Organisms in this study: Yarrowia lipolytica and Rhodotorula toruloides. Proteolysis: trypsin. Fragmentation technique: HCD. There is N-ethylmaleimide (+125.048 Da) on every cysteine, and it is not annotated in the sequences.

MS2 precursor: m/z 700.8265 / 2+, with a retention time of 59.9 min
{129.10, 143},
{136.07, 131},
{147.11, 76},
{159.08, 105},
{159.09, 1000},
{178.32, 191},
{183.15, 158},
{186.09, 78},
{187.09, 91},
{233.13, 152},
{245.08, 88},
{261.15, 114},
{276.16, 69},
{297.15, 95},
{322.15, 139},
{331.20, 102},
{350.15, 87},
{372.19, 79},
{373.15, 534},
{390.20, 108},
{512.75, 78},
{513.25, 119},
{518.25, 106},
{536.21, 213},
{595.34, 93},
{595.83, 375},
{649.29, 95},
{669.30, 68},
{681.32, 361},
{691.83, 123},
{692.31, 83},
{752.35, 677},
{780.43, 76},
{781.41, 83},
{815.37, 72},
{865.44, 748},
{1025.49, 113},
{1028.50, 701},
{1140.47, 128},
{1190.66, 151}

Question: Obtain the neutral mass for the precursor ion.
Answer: In daltons, 1399.638, from (m/z − 1.00728) × 2.

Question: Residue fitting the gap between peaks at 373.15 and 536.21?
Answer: The observed gap, 163.06, agrees with the residue mass of tyrosine (Y), 163.06.

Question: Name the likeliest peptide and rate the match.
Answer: {"DAWYLAYQENK": 0.99}

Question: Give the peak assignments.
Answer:
- y1 +K, 147.11
- y2 +N, 261.15
- y3 +E, 390.20
- y4 +Q, 518.25
- y5 +Y, 681.32
- y6 +A, 752.35
- y7 +L, 865.44
- y8 +Y, 1028.50
- b3 +DAW, 373.15
- b4 +Y, 536.21
- b5 +L, 649.29
- y1-H2O, 129.10
- y3-H2O, 372.19
- a2, 159.08
- precursor-NH3++, 692.31
- internal WY-CO, 322.15
- internal WY, 350.15
- imm(Y), 136.07
- imm(W), 159.09

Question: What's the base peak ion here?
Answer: m/z 159.09 = imm(W); the immonium ion of tryptophan.

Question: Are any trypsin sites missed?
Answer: No missed cleavages.

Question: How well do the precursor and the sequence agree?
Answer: With a calculated m/z of 700.8277, the error comes to -1.7 ppm.